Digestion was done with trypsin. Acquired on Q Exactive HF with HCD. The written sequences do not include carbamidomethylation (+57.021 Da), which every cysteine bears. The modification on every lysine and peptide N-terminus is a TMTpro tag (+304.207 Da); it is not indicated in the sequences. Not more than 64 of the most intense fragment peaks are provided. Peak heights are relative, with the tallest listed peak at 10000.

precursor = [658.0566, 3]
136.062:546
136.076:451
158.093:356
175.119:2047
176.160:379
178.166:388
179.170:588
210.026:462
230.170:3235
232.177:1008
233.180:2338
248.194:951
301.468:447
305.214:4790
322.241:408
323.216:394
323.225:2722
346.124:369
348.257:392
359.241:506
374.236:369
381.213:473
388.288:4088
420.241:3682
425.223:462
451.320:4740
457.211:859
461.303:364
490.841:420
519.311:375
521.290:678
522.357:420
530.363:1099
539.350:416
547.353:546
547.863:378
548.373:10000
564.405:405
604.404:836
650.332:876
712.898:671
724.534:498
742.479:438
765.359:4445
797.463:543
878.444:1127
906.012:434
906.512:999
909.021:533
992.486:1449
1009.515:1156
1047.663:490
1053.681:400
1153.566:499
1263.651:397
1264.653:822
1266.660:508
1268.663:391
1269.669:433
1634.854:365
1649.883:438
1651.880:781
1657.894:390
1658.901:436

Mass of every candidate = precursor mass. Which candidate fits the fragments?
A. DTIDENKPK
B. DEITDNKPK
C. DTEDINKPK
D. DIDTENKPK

DTEDINKPK, listed as C. Matched b and y fragment ions: 9 for A, 8 for B, 12 for C and 8 for D.

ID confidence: confident, 99%
Peak identities: 305.21 (whole tag), 346.12 (int(TED)), 420.24 (b1), 451.32 (y1), 490.84 (y3(2+)), 521.29 (b2), 530.36 (y2-18), 539.35 (y4-17(2+)), 547.35 (int(NK)), 547.86 (y4(2+)), 548.37 (y2), 604.40 (y5(2+)), 650.33 (b3), 712.90 (b7(2+)), 765.36 (b4), 878.44 (b5), 992.49 (b6)